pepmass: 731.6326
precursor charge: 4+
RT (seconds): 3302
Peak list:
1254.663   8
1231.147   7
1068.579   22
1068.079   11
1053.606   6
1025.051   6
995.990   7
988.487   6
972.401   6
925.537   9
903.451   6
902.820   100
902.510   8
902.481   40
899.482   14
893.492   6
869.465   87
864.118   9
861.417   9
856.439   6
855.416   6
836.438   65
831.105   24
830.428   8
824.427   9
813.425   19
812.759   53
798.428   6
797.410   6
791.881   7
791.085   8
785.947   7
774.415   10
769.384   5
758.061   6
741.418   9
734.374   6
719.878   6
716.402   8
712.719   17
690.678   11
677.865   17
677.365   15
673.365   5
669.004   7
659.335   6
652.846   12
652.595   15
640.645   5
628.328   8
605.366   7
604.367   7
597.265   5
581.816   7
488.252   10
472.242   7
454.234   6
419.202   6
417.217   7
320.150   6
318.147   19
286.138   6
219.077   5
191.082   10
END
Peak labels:
mz,ion
191.082,a(2)
219.077,b(2)
286.138,VAD internal
318.147,b(3)
417.217,b(4)
488.252,b(5)
604.367,y(6)
690.678,b(19)^3
716.402,y(13)^2
741.418,y(7)
774.415,y(21)^3
812.759,y(22)^3
836.438,y(23)^3
869.465,y(24)^3
899.482,y(16)^2
902.481,y(25)^3
902.820,y(25)^3 isotope
925.537,y(9)
1053.606,y(10)
1068.079,y(19)^2
1068.579,y(19)^2 isotope
Call: SMVVADSVSHITQHLQHQALHSISVAK
Match probability: 0.99
Alternative assignments: none close
Modified residues: none
Mass error: -4.1 ppm
Cleavages seen: 13 of 26
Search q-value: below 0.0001

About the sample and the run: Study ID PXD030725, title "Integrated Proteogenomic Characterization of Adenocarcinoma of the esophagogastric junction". Sample source (organism): Homo sapiens. The sample: material: esophagogastric junction tissue. Enzymatic digestion was performed using trypsin. Acquisition was done on autoflex.